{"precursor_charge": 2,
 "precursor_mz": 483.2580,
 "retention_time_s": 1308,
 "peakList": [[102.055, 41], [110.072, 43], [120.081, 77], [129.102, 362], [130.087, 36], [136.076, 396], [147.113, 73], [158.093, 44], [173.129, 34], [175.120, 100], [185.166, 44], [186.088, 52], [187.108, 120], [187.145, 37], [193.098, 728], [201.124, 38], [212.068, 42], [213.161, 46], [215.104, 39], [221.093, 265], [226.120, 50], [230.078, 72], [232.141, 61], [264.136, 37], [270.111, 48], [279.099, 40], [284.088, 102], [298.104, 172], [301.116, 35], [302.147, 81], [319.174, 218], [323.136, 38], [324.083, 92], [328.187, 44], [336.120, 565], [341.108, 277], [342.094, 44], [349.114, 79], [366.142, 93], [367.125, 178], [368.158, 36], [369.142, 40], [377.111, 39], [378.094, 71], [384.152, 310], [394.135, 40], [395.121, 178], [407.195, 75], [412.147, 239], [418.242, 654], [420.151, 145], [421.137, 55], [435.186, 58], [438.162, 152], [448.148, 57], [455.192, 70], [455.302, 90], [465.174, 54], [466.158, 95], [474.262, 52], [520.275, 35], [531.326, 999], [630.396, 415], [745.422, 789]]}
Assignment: GYDVLVSGR [0.75]; alternatively GYDVIVSGR [0.25]
I/L variants: identical fragment masses.
Assigned peaks (best match): 136.076 [immonium Y], 158.093 [y1-NH3], 175.120 [y1], 185.166 [internal VL-CO], 187.108 [internal VS], 193.098 [a2], 213.161 [internal VL], 215.104 [internal DV], 221.093 [b2], 232.141 [y2], 279.099 [internal YD], 302.147 [y3-NH3], 319.174 [y3], 328.187 [internal DVL], 336.120 [b3], 407.195 [a4], 418.242 [y4], 435.186 [b4], 531.326 [y5], 630.396 [y6], 745.422 [y7]

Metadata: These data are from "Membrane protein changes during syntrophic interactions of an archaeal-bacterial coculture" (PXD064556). Organisms in this study: Nitratidesulfovibrio vulgaris str. Hildenborough and Methanococcus maripaludis S2. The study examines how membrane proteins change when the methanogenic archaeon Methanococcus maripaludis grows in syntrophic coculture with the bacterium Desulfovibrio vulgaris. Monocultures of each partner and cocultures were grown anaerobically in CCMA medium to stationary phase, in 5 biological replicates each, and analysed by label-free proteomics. Sample details: treatment: monoculture; material: whole cells; medium: CCMA medium, anaerobic, 37 °C; time: stationary phase. Digestion of the proteins employed trypsin. The fragmentation method was HCD, and the measurements were made on Orbitrap Exploris 480.